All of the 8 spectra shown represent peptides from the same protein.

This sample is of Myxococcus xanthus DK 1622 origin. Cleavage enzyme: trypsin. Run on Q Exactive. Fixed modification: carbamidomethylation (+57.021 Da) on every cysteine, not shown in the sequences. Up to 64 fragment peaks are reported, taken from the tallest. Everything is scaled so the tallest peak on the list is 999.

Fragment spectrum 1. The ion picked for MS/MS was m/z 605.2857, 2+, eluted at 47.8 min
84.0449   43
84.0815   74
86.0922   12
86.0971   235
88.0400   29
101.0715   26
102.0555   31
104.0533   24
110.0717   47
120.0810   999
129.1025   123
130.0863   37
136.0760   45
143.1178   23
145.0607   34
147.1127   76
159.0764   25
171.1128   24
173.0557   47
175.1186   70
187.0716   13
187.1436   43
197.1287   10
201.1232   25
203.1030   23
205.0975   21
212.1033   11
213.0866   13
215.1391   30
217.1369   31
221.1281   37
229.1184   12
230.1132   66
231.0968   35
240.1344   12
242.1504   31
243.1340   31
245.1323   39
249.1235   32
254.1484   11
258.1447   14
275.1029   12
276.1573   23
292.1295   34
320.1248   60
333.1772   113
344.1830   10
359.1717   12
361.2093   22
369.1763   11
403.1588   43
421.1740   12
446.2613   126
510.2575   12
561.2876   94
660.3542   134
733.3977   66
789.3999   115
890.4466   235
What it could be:
- DGFTEVDLGEK - 99%
Peak labels: 120.0810 = Imm-F; 86.0971 = Imm-L/I; 890.4466 = y8; 660.3542 = y6; 446.2613 = y4; 129.1025 = y1-H2O; 789.3999 = y7; 333.1772 = y3; 561.2876 = y5; 147.1127 = y1; 84.0815 = Imm-K-NH3; 320.1248 = b3; 173.0557 = b2; 84.0449 = Imm-E-H2O; 403.1588 = b4-H2O; 221.1281 = int. FT-CO; 130.0863 = y1-NH3; 231.0968 = int. TE; 292.1295 = a3; 145.0607 = a2; 249.1235 = int. FT; 102.0555 = Imm-E; 88.0400 = a1; 201.1232 = int. EV-CO; 159.0764 = int. GE-CO; 171.1128 = int. LG; 203.1030 = int. TE-CO; 276.1573 = y2; 143.1178 = int. LG-CO; 205.0975 = int. GF; 258.1447 = y2-H2O; 213.0866 = int. TE-H2O; 187.0716 = int. GE; 421.1740 = b4; 229.1184 = int. EV; 510.2575 = y9-H2O^2

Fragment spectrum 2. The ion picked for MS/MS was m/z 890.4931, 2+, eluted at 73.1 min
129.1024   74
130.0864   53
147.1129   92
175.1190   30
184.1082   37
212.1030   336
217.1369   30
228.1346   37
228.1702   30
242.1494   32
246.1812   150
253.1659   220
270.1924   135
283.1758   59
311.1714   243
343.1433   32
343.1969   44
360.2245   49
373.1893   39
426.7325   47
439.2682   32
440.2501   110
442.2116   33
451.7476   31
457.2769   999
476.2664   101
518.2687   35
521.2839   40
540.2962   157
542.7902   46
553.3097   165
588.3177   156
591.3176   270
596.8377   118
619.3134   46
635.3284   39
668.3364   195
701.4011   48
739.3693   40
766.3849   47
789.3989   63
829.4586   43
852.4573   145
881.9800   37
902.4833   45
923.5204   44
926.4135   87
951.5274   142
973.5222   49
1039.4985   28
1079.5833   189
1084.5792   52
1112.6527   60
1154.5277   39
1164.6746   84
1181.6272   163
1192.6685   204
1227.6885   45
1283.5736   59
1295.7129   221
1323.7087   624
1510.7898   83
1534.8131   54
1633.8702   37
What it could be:
- LRPADDALVQLMPNVK - 99%
Peak labels: 457.2769 = y4; 1323.7087 = b12; 212.1030 = int. PN; 311.1714 = int. PNV; 1295.7129 = a12; 253.1659 = b2-NH3; 1192.6685 = b11; 668.3364 = b6; 1079.5833 = b10; 553.3097 = b5; 540.2962 = b10^2; 588.3177 = y5; 246.1812 = y2; 852.4573 = b8; 951.5274 = b9; 270.1924 = b2; 596.8377 = b11^2; 440.2501 = y4-NH3; 476.2664 = b9^2; 147.1129 = y1; 1164.6746 = a11; 1510.7898 = y14; 129.1024 = y1-H2O; 1112.6527 = y10; 1534.8131 = b14; 130.0864 = y1-NH3; 360.2245 = y3; 701.4011 = y6; 426.7325 = b8^2; 343.1969 = y3-NH3; 829.4586 = y7; 739.3693 = b7; 373.1893 = int. QLM; 228.1346 = int. VQ; 1633.8702 = b15; 184.1082 = int. PN-CO; 881.9800 = precursor-NH3^2; 442.2116 = int. MPNV; 343.1433 = int. MPN; 242.1494 = int. QL; 439.2682 = y4-H2O; 228.1702 = y2-H2O

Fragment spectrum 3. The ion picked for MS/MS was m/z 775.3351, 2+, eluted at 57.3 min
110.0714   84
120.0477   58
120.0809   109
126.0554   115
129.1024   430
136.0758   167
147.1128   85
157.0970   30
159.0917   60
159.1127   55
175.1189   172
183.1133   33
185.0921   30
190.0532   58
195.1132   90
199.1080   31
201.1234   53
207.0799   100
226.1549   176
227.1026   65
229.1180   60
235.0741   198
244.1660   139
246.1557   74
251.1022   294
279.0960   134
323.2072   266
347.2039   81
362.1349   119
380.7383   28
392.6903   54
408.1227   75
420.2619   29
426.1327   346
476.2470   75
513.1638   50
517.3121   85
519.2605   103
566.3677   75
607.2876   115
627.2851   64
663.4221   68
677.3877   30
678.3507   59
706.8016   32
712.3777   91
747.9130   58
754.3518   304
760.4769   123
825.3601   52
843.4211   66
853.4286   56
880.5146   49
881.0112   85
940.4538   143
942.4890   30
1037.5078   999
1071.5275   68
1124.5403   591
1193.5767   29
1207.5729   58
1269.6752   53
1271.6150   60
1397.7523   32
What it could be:
- DYM[Oxidation]SPSVFMETAR - 99%
Peak labels: 1037.5078 = y9; 1124.5403 = y10; 426.1327 = b3; 754.3518 = y6; 251.1022 = a2; 235.0741 = int. M[Oxidation]S; 175.1189 = y1; 136.0758 = Imm-Y; 940.4538 = y8; 279.0960 = b2; 362.1349 = b3-CH4SO; 607.2876 = y5; 120.0809 = Imm-F; 519.2605 = y9^2; 207.0799 = int. M[Oxidation]S-CO; 347.2039 = y3; 476.2470 = y4; 408.1227 = b3-H2O; 246.1557 = y2; 627.2851 = y11-H2O^2; 1207.5729 = y11-CH4SO; 853.4286 = y7; 513.1638 = b4; 157.0970 = int. SP-CO; 185.0921 = int. SP

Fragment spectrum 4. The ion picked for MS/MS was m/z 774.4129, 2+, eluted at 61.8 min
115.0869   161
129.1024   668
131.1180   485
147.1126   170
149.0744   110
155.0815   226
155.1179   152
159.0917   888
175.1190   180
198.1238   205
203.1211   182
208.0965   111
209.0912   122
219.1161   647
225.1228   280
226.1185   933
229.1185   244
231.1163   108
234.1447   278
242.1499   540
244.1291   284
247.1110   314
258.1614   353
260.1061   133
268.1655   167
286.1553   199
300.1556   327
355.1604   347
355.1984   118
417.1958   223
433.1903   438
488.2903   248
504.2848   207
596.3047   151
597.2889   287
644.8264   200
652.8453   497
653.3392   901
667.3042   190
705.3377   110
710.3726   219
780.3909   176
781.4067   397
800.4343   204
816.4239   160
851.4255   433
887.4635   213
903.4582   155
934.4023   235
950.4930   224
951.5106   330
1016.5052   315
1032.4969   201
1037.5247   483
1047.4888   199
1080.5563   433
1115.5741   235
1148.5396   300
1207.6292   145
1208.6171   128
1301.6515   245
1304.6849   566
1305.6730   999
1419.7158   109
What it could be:
- KDPGLSVAIFESER - 90%
Peak labels: 226.1185 = b2-H2O; 1304.6849 = y12; 652.8453 = y12^2; 1037.5247 = y9; 851.4255 = y7; 244.1291 = b2; 950.4930 = y8; 667.3042 = y5; 175.1190 = y1; 780.3909 = y6; 268.1655 = int. PGL; 1207.6292 = y11; 355.1984 = int. PGLS; 1419.7158 = y13
Probable second peptide in the scan: IQPQEGIALSFESK (2+, m/z 773.91): 147.1126 = y1; 234.1447 = y2; 242.1499 = b2; 596.3047 = b5; 597.2889 = y5; 710.3726 = y6; 781.4067 = y7; 951.5106 = y9; 1080.5563 = y10; 1208.6171 = y11; 1305.6730 = y12

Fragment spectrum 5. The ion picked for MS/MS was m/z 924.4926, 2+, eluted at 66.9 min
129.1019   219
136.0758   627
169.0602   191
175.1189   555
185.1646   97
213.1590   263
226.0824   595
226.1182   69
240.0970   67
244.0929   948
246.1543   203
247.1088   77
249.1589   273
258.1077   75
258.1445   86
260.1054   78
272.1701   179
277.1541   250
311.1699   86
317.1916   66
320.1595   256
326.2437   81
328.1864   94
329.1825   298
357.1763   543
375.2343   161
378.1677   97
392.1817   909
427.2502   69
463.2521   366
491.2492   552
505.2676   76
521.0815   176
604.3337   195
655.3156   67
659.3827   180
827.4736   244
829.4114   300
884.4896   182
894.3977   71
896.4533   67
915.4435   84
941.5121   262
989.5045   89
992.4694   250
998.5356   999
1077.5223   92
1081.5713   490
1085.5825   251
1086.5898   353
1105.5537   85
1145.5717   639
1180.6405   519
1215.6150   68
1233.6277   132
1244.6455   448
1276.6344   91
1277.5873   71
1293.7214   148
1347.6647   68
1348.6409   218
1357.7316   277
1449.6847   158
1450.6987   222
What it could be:
- LYDVIVM[Oxidation]GGGPAGATLAAR - 99%
Peak labels: 998.5356 = y12; 392.1817 = b3; 1145.5717 = y13; 136.0758 = Imm-Y; 175.1189 = y1; 491.2492 = b4; 1180.6405 = y14-CH4SO; 1081.5713 = y13-CH4SO; 1244.6455 = y14; 463.2521 = a4; 1357.7316 = y15; 249.1589 = a2; 213.1590 = int. VI; 941.5121 = y11; 277.1541 = b2; 827.4736 = y9; 246.1543 = y2; 604.3337 = b5; 884.4896 = y10; 659.3827 = y7; 1293.7214 = y15-CH4SO; 378.1677 = int. YDV; 185.1646 = int. VI-CO; 328.1864 = int. DVI; 247.1088 = int. VM[Oxidation]; 226.1182 = int. GPA; 317.1916 = y3

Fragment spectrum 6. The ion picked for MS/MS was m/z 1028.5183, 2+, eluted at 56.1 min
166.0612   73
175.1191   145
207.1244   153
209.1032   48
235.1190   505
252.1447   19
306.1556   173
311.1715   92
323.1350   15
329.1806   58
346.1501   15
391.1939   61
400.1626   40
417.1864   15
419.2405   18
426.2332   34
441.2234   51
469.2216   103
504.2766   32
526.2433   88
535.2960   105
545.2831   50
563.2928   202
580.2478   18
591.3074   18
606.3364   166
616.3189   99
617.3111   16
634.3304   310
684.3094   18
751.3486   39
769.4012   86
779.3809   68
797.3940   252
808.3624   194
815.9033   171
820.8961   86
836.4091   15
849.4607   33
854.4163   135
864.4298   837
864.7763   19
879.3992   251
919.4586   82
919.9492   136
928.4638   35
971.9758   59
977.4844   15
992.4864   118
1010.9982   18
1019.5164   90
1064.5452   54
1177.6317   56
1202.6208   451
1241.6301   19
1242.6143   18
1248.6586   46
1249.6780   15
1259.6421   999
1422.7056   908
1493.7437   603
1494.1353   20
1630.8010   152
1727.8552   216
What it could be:
- LSQPHAYGPLLAGCSLSER - 99%
Peak labels: 1259.6421 = y12; 1422.7056 = y13; 864.4298 = y16^2; 1493.7437 = y14; 235.1190 = int. PH; 1202.6208 = y11; 634.3304 = b6; 797.3940 = b7; 879.3992 = y8; 1727.8552 = y16; 563.2928 = b5; 808.3624 = y7; 306.1556 = int. PHA; 815.9033 = y15^2; 606.3364 = a6; 207.1244 = int. PH-CO; 1630.8010 = y15; 175.1191 = y1; 919.9492 = y17-NH3^2; 854.4163 = b8; 992.4864 = y9; 535.2960 = a5; 469.2216 = int. PHAY; 616.3189 = b6-H2O; 311.1715 = b3-H2O; 1019.5164 = precursor-H2O^2; 526.2433 = int. PHAYG; 769.4012 = a7; 919.4586 = y17-H2O^2; 779.3809 = b7-H2O; 391.1939 = y3; 971.9758 = y18^2; 329.1806 = b3; 1177.6317 = b11; 1064.5452 = b10; 545.2831 = b5-H2O; 209.1032 = int. HA; 928.4638 = y17^2; 426.2332 = b4; 504.2766 = y4; 1241.6301 = y12-H2O; 591.3074 = y5; 1242.6143 = y12-NH3; 836.4091 = b8-H2O

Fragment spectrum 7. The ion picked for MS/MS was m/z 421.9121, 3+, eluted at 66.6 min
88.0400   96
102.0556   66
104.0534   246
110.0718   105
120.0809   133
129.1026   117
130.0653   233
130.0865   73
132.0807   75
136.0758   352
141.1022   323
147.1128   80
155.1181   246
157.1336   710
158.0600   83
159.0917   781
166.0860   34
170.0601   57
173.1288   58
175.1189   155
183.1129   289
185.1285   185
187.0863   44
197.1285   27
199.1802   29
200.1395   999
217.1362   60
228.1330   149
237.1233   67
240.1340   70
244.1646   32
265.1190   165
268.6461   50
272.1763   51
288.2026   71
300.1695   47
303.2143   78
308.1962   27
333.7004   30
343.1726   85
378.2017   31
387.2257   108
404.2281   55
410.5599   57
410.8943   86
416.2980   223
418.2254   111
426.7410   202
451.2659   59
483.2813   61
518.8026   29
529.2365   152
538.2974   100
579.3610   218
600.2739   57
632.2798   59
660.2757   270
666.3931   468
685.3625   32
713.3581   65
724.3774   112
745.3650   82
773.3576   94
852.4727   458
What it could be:
- NIAIWSYIRK - 99%
Peak labels: 200.1395 = a2; 159.0917 = Imm-W; 157.1336 = int. IA-CO; 666.3931 = y5; 852.4727 = y6; 136.0758 = Imm-Y; 416.2980 = y3; 579.3610 = y4; 426.7410 = y6^2; 185.1285 = int. IA; 228.1330 = b2; 129.1026 = y1-H2O; 418.2254 = y6-NH3^2; 147.1128 = y1; 303.2143 = y2; 130.0865 = y1-NH3; 483.2813 = y7^2; 272.1763 = int. IW-CO; 300.1695 = int. IW; 685.3625 = b6; 333.7004 = y5^2; 518.8026 = y8^2

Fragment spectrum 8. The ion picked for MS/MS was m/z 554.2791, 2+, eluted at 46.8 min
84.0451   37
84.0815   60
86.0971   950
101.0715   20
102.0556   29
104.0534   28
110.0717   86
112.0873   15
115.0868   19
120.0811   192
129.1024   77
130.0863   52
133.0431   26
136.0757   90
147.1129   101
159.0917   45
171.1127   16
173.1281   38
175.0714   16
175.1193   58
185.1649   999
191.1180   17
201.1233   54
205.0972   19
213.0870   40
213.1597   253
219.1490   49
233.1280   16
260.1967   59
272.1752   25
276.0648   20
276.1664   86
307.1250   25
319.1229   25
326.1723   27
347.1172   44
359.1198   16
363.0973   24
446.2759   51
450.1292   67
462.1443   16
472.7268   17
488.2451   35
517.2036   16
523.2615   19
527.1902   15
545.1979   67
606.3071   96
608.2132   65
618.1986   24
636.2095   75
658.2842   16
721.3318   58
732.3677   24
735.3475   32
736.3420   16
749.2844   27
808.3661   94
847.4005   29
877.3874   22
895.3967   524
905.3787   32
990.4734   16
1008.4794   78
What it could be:
- VLSSDCWIK - 99%
Peak labels: 185.1649 = a2; 86.0971 = Imm-L/I; 895.3967 = y7; 213.1597 = b2; 147.1129 = y1; 606.3071 = y4; 808.3661 = y6; 1008.4794 = y8; 129.1024 = y1-H2O; 450.1292 = int. SSDC; 84.0815 = Imm-K-NH3; 260.1967 = y2; 721.3318 = y5; 201.1233 = int. LS; 130.0863 = y1-NH3; 446.2759 = y3; 159.0917 = Imm-W; 347.1172 = int. CW; 173.1281 = int. LS-CO; 133.0431 = Imm-C(cam); 319.1229 = int. CW-CO; 363.0973 = int. SDC; 877.3874 = y7-H2O; 276.0648 = int. DC; 462.1443 = int. DCW; 990.4734 = y8-H2O; 175.0714 = int. SS

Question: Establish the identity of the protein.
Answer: Tryptophan halogenase (MXAN_1285, Q1DCT1).

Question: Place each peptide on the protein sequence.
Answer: LYDVIVMGGGPAGATLAAR (28-46), KDPGLSVAIFESER (49-62), VLSSDCWIK (89-97), DGFTEVDLGEK (165-175), NIAIWSYIRK (207-216), DYMSPSVFMETAR (281-293), LRPADDALVQLMPNVK (474-489), LSQPHAYGPLLAGCSLSER (570-588).

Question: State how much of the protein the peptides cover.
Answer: 111/604 residues (18%).